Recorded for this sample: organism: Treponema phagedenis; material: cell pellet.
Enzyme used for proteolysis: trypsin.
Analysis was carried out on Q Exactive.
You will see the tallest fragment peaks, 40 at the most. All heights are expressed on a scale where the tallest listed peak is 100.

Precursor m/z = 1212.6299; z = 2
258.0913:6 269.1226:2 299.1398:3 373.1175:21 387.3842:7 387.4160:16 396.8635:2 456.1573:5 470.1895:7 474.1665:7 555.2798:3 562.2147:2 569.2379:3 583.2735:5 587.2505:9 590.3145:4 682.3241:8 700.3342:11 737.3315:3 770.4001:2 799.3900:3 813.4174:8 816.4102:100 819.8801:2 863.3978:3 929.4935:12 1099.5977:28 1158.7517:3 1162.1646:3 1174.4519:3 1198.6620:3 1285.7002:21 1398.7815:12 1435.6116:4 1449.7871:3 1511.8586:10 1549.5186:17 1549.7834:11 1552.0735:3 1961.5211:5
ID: YYPC(cam)DTLLLSVGLIPENELSK
Reliability: 90%
Modified residues: carbamidomethylation on C4
Chemical formula: C110H174N24O35S
Monoisotopic mass: 2423.2294 Da
Precursor error: +6.5 ppm
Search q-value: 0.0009
Residues whose order the peaks leave open: Y1-L7, G12-L13, P15-E16, N17-K21
Identified fragments:
590.3145,y5
816.4102,y7
929.4935,y8
1099.5977,y10
1198.6620,y11
1285.7002,y12
1398.7815,y13
1511.8586,y14
799.3900,y7-NH3
299.1398,a2
258.0913,internal-PC(cam)
373.1175,internal-PC(cam)D
470.1895,internal-PENE
474.1665,internal-PC(cam)DT
583.2735,internal-PENEL
587.2505,internal-PC(cam)DTL
700.3342,internal-PC(cam)DTLL